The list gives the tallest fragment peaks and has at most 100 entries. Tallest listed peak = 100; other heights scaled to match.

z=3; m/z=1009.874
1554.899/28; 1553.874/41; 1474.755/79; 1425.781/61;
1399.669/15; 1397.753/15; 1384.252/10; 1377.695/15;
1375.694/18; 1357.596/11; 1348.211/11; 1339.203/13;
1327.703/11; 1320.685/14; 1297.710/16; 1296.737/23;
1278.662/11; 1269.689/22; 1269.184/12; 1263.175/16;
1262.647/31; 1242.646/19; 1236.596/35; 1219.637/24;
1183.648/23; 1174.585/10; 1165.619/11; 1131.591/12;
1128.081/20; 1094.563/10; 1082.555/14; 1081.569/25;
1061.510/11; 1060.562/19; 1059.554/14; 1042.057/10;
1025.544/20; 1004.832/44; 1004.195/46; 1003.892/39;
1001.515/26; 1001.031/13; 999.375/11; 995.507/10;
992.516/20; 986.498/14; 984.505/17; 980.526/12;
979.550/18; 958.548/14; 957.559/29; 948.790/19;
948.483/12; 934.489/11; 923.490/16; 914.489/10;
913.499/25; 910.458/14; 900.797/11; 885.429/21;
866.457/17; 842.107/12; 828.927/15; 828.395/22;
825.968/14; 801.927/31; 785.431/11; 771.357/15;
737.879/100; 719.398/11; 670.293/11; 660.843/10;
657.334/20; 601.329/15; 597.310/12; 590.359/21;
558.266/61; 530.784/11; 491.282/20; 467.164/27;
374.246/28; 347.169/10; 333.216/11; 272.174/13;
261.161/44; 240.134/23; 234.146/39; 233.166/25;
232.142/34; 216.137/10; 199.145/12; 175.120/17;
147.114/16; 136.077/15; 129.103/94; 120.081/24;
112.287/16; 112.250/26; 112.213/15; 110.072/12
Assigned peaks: 120.081 -> immonium F, 129.103 -> y1-H2O, 147.114 -> y1, 216.137 -> y2-H2O, 233.166 -> a2, 234.146 -> y2, 261.161 -> b2, 333.216 -> y3, 374.246 -> b3, 491.282 -> y5, 590.359 -> y6, 660.843 -> y12++, 719.398 -> y7, 737.879 -> y14++, 801.927 -> y15++, 825.968 -> b14++, 866.457 -> y8, 914.489 -> y17-NH3++, 957.559 -> b8, 979.550 -> y9, 1004.195 -> parent-NH3+++, 1081.569 -> b19++, 1094.563 -> y10, 1183.648 -> b10, 1219.637 -> b21++, 1242.646 -> y22++, 1269.184 -> b22++, 1269.689 -> b22++ M+1, 1296.737 -> b11, 1320.685 -> y12, 1327.703 -> y24++, 1339.203 -> b24-H2O++, 1348.211 -> b24++, 1377.695 -> y13, 1384.252 -> y25++, 1397.753 -> b25++, 1425.781 -> b12, 1474.755 -> y14, 1553.874 -> b13
Proposed sequence: IFLVAQREPELEKPGPEDLFEVGTVSK 99%
Modifications: none | Elemental formula: C138H219N33O43 | Calculated monoisotopic mass: 3026.5965 Da | Share of listed intensity explained: 49% | Cleavages seen: 19 of 26 | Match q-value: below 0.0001 | Protein: Lon protease (lon, Q72CE6) | Residues: 58-84 | Organism: Nitratidesulfovibrio vulgaris | Stretches of unproven order: I1-F2, V4-A5, Q6-E8, P9-E10, P16-E17, G23-T24

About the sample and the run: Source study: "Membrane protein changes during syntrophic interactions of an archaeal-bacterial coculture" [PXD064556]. Organisms in this study: Nitratidesulfovibrio vulgaris str. Hildenborough and Methanococcus maripaludis S2. The sample: material: whole cells; medium: CCMA medium, anaerobic, 37 °C; time: stationary phase. Digestion enzyme: trypsin. Run on Orbitrap Exploris 480, fragmented with HCD.